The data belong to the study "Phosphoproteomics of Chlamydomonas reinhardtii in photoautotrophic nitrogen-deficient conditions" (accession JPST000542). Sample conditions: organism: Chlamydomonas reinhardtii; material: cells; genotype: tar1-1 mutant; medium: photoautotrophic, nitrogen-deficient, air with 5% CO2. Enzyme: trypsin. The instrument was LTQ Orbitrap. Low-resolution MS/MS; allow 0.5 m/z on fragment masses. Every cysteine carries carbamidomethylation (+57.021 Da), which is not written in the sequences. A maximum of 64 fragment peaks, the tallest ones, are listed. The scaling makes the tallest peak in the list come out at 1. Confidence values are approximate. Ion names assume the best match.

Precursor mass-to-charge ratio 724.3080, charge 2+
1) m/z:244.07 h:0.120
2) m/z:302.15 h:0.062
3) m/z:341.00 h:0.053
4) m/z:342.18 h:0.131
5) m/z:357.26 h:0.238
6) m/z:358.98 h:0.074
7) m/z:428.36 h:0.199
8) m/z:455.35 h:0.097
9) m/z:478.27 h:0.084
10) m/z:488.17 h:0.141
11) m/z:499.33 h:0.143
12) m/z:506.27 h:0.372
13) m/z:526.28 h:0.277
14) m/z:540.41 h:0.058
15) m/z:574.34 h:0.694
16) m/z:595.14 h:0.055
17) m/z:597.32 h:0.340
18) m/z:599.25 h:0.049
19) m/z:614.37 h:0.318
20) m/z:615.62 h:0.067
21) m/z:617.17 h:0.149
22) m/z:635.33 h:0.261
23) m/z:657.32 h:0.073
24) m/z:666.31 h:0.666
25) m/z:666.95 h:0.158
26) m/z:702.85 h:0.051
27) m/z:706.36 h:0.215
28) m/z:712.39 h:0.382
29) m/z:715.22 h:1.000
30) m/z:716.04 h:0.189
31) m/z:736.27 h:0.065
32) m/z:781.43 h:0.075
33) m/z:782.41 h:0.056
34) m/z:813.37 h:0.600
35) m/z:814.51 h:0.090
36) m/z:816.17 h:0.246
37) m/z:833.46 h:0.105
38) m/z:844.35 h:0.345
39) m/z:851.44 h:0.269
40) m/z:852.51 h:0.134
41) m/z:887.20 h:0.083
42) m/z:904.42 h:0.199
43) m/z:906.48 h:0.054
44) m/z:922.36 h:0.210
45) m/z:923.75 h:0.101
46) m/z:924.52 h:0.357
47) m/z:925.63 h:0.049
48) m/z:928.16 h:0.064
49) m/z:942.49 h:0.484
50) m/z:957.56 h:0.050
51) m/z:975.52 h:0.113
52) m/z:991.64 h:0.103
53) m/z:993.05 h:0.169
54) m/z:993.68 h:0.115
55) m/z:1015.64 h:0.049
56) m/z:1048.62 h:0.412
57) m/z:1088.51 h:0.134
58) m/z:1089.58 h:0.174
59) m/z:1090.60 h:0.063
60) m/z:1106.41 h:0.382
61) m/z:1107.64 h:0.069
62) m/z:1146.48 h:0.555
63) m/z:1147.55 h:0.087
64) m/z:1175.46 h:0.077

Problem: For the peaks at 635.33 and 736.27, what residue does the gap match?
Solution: The distance between the peaks is 100.94, which fits the residue mass of threonine (T), 101.05.

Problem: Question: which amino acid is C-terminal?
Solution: R = arginine.

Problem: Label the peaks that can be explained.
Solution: [(342.18, "y2"), (455.35, "y3"), (526.28, "y4"), (597.32, "y5"), (712.39, "y6"), (813.37, "y7"), (942.49, "y8"), (1089.58, "y9"), (1146.48, "y10"), (302.15, "b3"), (506.27, "b5"), (635.33, "b6"), (736.27, "b7"), (851.44, "b8"), (922.36, "b9"), (1106.41, "b11"), (244.07, "y2-H3PO4"), (357.26, "y3-H3PO4"), (428.36, "y4-H3PO4"), (499.33, "y5-H3PO4"), (614.37, "y6-H3PO4"), (844.35, "y8-H3PO4"), (991.64, "y9-H3PO4"), (1048.62, "y10-H3PO4"), (488.17, "b5-H2O"), (833.46, "b8-H2O"), (904.42, "b9-H2O"), (975.52, "b10-H2O"), (1088.51, "b11-H2O"), (1175.46, "b12-H3PO4"), (478.27, "a5"), (715.22, "parent-H2O^2"), (814.51, "y7 iso1"), (852.51, "b8 iso1"), (1090.60, "y9 iso1")]

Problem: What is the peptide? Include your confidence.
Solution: SDVGFETDAAIS[Phospho]R
P(correct): 99%